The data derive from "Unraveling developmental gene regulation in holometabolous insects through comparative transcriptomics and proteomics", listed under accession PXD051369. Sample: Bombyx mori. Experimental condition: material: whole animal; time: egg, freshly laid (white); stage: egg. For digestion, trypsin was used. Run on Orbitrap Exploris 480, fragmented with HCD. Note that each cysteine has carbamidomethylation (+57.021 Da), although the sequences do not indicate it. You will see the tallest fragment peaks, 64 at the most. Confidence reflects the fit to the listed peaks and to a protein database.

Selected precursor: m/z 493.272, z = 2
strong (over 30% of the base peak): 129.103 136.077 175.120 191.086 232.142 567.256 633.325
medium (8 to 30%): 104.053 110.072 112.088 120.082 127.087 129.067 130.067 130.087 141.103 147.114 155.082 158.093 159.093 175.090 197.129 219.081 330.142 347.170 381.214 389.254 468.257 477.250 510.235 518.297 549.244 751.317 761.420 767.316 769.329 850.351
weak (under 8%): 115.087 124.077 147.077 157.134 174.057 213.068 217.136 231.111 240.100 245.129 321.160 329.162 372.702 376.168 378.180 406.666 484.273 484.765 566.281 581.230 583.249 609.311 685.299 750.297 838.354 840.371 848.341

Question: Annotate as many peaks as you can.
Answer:
Imm-R-NH3: 112.09
y1-NH3+: 158.09
y1+: 175.12
a2+: 197.13
y6-NH3++: 372.70
y6++: 381.21
y3+: 389.25
y4+: 518.30
y5+: 633.33
y6+: 761.42

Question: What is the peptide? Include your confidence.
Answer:
* (-17.03)-QLKDETIR (confident, 99%)